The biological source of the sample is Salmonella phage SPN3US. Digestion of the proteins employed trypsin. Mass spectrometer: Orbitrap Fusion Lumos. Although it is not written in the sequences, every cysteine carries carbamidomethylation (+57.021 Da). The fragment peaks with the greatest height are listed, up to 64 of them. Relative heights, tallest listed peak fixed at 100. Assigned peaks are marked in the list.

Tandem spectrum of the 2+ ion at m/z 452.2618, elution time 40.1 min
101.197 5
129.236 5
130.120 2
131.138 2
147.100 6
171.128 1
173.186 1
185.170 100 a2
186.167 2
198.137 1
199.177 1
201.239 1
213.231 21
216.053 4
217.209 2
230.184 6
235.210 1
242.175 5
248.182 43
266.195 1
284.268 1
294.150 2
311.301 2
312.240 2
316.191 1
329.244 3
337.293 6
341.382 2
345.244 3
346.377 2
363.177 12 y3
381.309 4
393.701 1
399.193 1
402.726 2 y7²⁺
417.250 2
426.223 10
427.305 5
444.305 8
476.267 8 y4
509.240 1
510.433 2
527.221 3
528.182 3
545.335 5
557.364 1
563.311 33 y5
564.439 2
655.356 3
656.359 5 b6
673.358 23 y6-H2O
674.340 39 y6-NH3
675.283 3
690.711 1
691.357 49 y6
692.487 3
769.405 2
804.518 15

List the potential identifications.
VIQSLDTK
Conf.: 99%

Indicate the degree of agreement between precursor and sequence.
+1.9 ppm, based on a calculated m/z of 452.2609.

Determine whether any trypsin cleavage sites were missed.
No missed cleavages.